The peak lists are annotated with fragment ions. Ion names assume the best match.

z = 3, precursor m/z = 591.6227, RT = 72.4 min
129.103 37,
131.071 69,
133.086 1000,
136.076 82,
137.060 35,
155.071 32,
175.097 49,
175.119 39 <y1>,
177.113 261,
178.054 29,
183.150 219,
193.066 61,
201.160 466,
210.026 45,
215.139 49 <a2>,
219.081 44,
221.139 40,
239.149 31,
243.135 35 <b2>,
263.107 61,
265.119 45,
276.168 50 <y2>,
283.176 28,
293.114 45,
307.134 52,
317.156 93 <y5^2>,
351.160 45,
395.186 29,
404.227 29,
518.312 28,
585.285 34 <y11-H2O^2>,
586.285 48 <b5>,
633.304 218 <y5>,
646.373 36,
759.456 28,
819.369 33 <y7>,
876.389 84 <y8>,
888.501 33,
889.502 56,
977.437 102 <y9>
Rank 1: IEGK[+43.0058]DPLTGGEPMETR
ID confidence: speculative
Close rivals: [+43.0058]-IEGKDPLTGGEPMETR (speculative)
Observed mass: 1771.846 Da

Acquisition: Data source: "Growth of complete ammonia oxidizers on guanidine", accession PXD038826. The origin of the sample is Candidatus Nitrospira inopinata. Digestion protease: trypsin. The peptide ions were fragmented by HCD; the mass spectrometer was Q Exactive HF.